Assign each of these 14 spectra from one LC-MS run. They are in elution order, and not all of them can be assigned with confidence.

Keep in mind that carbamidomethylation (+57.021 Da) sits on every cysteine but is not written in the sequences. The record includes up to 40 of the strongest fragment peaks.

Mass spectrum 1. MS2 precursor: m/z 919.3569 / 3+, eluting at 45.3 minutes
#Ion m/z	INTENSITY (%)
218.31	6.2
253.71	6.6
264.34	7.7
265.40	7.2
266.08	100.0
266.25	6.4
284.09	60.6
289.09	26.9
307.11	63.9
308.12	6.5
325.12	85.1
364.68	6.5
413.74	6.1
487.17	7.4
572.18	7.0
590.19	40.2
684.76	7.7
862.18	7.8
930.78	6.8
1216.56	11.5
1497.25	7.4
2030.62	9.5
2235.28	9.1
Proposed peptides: none found
Neutral mass: 2755.049 Da

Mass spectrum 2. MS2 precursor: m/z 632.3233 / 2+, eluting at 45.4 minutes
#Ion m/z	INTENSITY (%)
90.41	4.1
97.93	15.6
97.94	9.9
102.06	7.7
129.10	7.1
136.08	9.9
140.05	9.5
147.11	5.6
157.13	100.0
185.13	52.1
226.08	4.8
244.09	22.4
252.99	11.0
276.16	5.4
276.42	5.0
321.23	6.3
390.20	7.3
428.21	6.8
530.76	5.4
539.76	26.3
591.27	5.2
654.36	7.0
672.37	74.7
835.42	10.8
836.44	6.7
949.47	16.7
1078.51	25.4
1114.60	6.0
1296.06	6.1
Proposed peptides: unassigned
Neutral mass: 1262.632 Da

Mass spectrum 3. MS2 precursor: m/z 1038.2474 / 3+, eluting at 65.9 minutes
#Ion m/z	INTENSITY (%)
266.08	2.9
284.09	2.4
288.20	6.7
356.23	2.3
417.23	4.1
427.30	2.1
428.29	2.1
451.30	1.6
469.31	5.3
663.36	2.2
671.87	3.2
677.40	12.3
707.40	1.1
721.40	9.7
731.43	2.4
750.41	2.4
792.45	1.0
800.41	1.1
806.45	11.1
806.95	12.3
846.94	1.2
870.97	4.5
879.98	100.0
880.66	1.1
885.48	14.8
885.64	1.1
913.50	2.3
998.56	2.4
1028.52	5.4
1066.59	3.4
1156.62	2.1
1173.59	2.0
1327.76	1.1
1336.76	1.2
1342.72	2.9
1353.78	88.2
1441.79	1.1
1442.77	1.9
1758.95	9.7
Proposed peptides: unidentified
Neutral mass: 3111.720 Da

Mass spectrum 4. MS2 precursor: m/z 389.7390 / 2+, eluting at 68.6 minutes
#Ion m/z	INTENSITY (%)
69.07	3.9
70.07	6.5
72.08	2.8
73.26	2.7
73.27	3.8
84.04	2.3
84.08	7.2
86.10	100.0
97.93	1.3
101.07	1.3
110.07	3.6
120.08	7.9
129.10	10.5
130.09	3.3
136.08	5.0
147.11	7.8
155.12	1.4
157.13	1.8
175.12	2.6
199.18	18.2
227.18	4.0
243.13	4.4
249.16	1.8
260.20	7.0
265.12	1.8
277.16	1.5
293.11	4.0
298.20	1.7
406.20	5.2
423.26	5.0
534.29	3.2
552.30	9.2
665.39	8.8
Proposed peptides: not identified
Neutral mass: 777.463 Da

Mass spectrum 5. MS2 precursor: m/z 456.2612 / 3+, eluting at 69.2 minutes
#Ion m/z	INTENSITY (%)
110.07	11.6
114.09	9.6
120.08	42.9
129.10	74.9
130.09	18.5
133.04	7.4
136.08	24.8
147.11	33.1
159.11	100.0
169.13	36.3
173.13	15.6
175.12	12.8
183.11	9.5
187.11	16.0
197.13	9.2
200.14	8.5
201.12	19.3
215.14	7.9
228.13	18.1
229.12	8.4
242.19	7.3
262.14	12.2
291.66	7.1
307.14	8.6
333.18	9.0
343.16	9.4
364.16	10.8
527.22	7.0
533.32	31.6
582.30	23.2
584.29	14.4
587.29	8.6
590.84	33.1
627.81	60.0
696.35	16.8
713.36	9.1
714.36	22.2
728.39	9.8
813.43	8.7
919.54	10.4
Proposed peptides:
1. SVDGPVRLPIADK, probability 0.90
Neutral mass: 1365.762 Da
Annotation: 159.11 is a_2 | 129.10 is y_1-H2O | 147.11 is y_1 | 590.84 is y_11++ | 533.32 is y_10++ | 130.09 is y_1-NH3 | 187.11 is b_2 | 262.14 is y_2 | 333.18 is y_3

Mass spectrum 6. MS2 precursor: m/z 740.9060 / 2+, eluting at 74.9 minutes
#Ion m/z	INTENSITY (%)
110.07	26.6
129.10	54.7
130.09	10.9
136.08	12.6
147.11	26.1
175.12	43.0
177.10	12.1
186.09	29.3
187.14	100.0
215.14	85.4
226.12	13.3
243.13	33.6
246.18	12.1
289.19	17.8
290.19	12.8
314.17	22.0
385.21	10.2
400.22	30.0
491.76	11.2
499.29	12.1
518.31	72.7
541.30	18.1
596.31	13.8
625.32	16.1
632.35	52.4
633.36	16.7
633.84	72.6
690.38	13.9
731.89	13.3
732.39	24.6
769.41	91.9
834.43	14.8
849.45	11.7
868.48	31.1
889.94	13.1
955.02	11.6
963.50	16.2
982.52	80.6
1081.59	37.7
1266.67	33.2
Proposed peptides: unidentified
Neutral mass: 1479.797 Da

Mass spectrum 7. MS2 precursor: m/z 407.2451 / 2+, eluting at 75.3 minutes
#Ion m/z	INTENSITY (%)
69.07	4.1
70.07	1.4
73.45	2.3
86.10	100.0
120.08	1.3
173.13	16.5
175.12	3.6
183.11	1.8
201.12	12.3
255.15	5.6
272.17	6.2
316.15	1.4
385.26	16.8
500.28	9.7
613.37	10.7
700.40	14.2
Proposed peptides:
1. SLVELPR, probability 0.70
Neutral mass: 812.476 Da
Annotation: 86.10 is immonium L/I | 385.26 is y_3 | 173.13 is a_2 | 201.12 is b_2 | 613.37 is y_5 | 272.17 is y_2 | 255.15 is y_2-NH3 | 175.12 is y_1 | 183.11 is b_2-H2O | 70.07 is immonium P

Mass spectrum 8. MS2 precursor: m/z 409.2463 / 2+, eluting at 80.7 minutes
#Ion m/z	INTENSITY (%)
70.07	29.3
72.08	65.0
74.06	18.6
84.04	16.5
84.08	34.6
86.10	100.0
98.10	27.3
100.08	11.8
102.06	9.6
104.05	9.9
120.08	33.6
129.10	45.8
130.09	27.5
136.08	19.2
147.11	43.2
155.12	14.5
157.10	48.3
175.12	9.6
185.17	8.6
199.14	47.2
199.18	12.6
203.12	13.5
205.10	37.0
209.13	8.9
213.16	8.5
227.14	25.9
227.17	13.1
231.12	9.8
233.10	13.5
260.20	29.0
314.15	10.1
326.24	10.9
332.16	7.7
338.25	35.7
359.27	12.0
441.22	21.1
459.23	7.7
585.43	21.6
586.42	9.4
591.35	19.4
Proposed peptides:
1. VIMDVLK, probability 0.35
Neutral mass: 816.478 Da
Annotation: 86.10 is immonium L/I | 72.08 is immonium V | 129.10 is y_1-H2O | 147.11 is y_1 | 84.08 is immonium K-NH3 | 260.20 is y_2 | 130.09 is y_1-NH3 | 441.22 is b_4-H2O | 359.27 is y_3 | 104.05 is immonium M | 185.17 is a_2 | 213.16 is b_2 | 459.23 is b_4

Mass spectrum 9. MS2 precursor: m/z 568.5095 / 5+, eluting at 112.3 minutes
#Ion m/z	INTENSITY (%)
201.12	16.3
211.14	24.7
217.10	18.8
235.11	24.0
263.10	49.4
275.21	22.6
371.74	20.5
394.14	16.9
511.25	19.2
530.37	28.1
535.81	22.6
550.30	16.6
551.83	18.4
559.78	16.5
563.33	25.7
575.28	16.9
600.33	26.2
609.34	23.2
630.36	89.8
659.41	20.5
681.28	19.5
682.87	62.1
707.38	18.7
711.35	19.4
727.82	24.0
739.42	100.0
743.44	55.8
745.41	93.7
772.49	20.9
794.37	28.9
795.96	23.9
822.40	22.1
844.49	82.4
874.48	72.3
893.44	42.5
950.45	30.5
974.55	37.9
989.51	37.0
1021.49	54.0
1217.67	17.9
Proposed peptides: no peptide assigned
Neutral mass: 2837.511 Da

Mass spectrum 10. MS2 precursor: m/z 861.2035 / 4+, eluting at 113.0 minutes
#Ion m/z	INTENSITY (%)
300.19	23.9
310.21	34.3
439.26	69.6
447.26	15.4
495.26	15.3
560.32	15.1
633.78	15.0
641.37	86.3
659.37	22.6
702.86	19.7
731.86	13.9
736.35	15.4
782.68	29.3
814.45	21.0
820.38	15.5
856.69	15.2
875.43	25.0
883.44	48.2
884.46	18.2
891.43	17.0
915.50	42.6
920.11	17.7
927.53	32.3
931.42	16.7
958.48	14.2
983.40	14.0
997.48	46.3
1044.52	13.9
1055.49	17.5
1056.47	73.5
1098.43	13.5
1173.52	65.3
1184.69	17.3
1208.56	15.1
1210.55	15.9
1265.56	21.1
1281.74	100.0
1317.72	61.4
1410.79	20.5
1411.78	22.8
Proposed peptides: unidentified
Neutral mass: 3440.785 Da

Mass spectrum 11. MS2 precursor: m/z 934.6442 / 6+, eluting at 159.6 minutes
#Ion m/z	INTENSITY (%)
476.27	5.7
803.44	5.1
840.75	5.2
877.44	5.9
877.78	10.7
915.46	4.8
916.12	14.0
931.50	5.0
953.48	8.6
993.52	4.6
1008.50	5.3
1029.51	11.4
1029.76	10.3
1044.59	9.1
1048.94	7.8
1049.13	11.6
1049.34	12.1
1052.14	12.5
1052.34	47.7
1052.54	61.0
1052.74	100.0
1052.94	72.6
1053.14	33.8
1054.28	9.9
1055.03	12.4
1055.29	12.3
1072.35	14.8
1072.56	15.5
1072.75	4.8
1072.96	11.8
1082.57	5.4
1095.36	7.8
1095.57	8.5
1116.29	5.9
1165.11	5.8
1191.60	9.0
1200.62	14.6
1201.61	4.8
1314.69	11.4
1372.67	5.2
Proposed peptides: unidentified
Neutral mass: 5601.822 Da

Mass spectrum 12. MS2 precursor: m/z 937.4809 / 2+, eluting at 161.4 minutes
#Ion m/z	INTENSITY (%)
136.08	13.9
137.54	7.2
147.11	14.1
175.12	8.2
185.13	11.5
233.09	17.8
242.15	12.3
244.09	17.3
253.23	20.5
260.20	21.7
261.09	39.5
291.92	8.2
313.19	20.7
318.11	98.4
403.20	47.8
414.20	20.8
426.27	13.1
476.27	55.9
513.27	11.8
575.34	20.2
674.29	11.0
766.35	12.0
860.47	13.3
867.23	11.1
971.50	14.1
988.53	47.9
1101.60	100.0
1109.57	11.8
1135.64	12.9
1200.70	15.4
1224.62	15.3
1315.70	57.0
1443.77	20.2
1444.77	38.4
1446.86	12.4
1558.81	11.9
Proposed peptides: unknown
Neutral mass: 1872.947 Da

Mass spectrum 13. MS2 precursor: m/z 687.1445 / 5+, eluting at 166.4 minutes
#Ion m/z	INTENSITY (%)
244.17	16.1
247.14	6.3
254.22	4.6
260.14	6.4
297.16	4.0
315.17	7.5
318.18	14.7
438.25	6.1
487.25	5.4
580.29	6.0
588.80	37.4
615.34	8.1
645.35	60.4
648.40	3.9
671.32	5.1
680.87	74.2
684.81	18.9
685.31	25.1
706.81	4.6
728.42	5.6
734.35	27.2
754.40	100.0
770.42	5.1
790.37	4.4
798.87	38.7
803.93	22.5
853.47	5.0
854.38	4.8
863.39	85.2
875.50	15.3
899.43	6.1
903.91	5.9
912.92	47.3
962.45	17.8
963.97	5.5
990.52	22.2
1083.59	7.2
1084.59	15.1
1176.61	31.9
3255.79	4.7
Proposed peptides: no reliable match
Neutral mass: 3430.686 Da

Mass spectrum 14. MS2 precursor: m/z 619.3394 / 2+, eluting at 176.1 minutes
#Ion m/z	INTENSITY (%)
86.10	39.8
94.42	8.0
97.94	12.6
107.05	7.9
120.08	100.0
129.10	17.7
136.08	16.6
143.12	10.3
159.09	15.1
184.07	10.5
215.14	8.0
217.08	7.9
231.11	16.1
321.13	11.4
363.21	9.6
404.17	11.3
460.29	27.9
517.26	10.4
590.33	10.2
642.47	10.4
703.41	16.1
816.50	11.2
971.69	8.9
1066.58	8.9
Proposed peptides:
1. [+42.0106]-MFTLLSGLWK, probability 0.80
Neutral mass: 1236.664 Da
Annotation: 120.08 is immonium F | 86.10 is immonium L/I | 129.10 is y_1-H2O | 703.41 is y_6 | 159.09 is immonium W | 321.13 is b_2 | 404.17 is b_3-H2O | 816.50 is y_7 | 517.26 is b_4-H2O | 590.33 is y_5 | 215.14 is int TL

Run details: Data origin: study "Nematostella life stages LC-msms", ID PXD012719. The sample derives from Nematostella vectensis. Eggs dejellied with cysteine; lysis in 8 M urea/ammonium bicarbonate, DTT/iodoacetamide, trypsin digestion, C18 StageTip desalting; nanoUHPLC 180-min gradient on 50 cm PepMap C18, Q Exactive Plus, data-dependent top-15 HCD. Proteolysis was carried out with trypsin. Fragmented by HCD.